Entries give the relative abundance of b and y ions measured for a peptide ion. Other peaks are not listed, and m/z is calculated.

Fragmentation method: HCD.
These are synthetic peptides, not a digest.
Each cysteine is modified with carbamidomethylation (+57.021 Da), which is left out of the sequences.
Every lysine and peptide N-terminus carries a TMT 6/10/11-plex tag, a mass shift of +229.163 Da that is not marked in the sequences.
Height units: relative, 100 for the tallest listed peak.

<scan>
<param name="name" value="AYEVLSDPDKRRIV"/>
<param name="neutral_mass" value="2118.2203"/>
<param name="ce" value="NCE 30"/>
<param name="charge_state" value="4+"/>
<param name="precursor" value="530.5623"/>
<m_z>300.882 371.575 450.819 464.271 476.623 509.645 556.859 593.313 657.888 692.382 714.430 805.466 1007.525 1219.604</m_z>
<int>27 100 2 3 1 3 7 10 5 7 4 2 22 1</int>
<annotation>"y(5)+++" "y(7)+++" "y(5)++" "b(2)" "y(10)+++" "y(11)+++" "y(7)++" "b(3)" "y(9)++" "b(4)" "y(10)++" "b(5)" "b(7)" "b(9)"</annotation>
</scan>

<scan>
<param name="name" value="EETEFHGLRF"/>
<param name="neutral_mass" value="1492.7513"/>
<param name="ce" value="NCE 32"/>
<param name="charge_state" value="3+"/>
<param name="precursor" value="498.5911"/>
<m_z>166.086 315.180 322.187 359.213 388.714 435.271 488.255 492.293 501.740 503.759 530.251 586.793 589.303 629.352 718.346 776.420 865.414 905.463 1006.510 1135.553</m_z>
<int>3 48 3 6 12 6 24 97 7 3 3 2 28 52 100 14 50 4 2 2</int>
<annotation>"y(1)" "y(5)++" "y(2)" "b(1)" "y(6)++" "y(3)" "b(2)" "y(4)" "b(6)++" "y(8)++" "b(7)++" "b(8)++" "b(3)" "y(5)" "b(4)" "y(6)" "b(5)" "y(7)" "y(8)" "y(9)"</annotation>
</scan>

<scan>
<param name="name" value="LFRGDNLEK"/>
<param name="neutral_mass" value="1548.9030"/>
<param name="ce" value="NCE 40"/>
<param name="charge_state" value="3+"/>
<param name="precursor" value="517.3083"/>
<m_z>323.716 343.254 352.226 376.276 409.740 466.761 490.323 505.318 523.303 530.801 587.825 618.402 732.445 818.472 847.472 904.494 932.515 1045.599 1174.642</m_z>
<int>15 35 3 81 100 19 25 69 6 2 15 22 27 10 3 13 5 2 5</int>
<annotation>"b(3)++" "b(1)" "b(4)++" "y(1)" "b(5)++" "b(6)++" "b(2)" "y(2)" "b(7)++" "y(7)++" "b(8)++" "y(3)" "y(4)" "b(5)" "y(5)" "y(6)" "b(6)" "b(7)" "b(8)"</annotation>
</scan>

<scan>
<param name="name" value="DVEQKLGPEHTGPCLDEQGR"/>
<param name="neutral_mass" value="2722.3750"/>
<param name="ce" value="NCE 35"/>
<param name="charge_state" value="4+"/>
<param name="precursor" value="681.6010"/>
<m_z>175.119 232.140 345.197 360.199 439.195 444.266 487.722 489.242 516.232 529.816 531.300 564.982 566.756 573.308 583.989 586.358 604.269 614.869 616.340 635.286 663.395 669.684 701.367 707.379 717.353 727.916 745.721 748.333 776.844 788.735 793.736 796.446 846.970 850.428 875.480 877.383 974.436 1031.458 1058.625 1132.505 1171.709 1228.730 1269.564 1454.826</m_z>
<int>5 3 6 12 2 3 30 22 6 21 27 18 5 7 13 24 20 40 6 5 4 5 4 2 19 100 11 1 1 4 1 28 5 11 10 20 39 61 1 27 1 1 2 1</int>
<annotation>"y(1)" "y(2)" "b(1)" "y(3)" "y(7)++" "b(2)" "y(8)++" "y(4)" "y(9)++" "b(5)++" "b(10)+++" "b(11)+++" "y(10)++" "b(3)" "b(12)+++" "b(6)++" "y(5)" "b(7)++" "b(13)+++" "y(11)++" "b(8)++" "b(14)+++" "b(4)" "b(15)+++" "y(6)" "b(9)++" "b(16)+++" "y(13)++" "y(14)++" "b(17)+++" "y(19)+++" "b(10)++" "b(11)++" "b(19)+++" "b(12)++" "y(7)" "y(8)" "y(9)" "b(5)" "y(10)" "b(6)" "b(7)" "y(11)" "b(9)"</annotation>
</scan>